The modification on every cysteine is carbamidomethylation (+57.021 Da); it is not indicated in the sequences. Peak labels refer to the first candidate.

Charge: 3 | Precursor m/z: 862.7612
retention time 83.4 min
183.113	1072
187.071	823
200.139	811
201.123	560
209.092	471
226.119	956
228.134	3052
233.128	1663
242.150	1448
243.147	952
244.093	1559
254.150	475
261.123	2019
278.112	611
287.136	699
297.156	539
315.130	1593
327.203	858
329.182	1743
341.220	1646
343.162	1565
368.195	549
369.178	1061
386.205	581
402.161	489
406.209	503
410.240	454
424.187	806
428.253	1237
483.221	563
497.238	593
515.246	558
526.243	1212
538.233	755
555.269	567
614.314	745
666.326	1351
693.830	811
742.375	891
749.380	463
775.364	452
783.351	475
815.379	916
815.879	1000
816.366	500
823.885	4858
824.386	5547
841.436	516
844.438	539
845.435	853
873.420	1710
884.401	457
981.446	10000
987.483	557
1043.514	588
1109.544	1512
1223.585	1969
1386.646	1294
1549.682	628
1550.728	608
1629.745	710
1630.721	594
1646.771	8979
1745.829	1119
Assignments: y4 = 526.243 | y6 +QE = 783.351 | y7 +T = 884.401 | y8 +P = 981.446 | y9 +K = 1109.544 | y9 2+ = 555.269 | y10 +N = 1223.585 | y11 +Y = 1386.646 | y11 2+ = 693.830 | y12 2+ +Y = 775.364 | y13 +P = 1646.771 | y13 2+ = 823.885 | y14 +V = 1745.829 | y14 2+ = 873.420 | y17 2+ +LQV = 1043.514 | b3 +VGA = 228.134 | b4 +N[+0.9840] = 343.162 | b7 +ASL = 614.314 | b8 +Q = 742.375 | b9 +V = 841.436 | y13-NH3 = 1629.745 | y13-NH3 2+ = 815.379 | b6-H2O = 483.221 | a3 = 200.139 | int(SL-H2O) = 183.113 | int(AN[+0.9840]) = 187.071 | int(SL) = 201.123 | int(PY-CO) = 233.128 | int(LQ) = 242.150 | int(NK) = 243.147 | int(GAN[+0.9840]) = 244.093 | int(PY) = 261.123 | int(YN) = 278.112 | int(QEG) = 315.130 | int(QVV) = 327.203 | int(SLQ) = 329.182 | int(LQV) = 341.220 | int(YNK) = 406.209 | int(PYY) = 424.187 | int(SLQV) = 428.253 | int(PYYN) = 538.233 | int(PYYNK) = 666.326 | y13-NH3 2+ iso1 = 815.879 | y13 2+ iso1 = 824.386
Sequence: VGAN[+0.9840]ASLQVVPYYNKPTQEGMYR (prob. 0.98)
Chemical formula: C115H176N30O36S
Precursor mass error: +1.3 ppm
Protein match: 4-hydroxy-tetrahydrodipicolinate synthase (dapA, Q1LPH2)
Order taken from the database: V1-A3, A5-S6, Q18-E19, G20-R23

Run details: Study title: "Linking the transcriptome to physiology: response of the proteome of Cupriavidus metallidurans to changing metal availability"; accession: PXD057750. The sample under study is from Cupriavidus metallidurans CH34. Experimental condition: medium: Tris-buffered mineral salt medium with sodium gluconate. The protease here was trypsin. Fragmentation was carried out by HCD, with Orbitrap Exploris 480 as the instrument.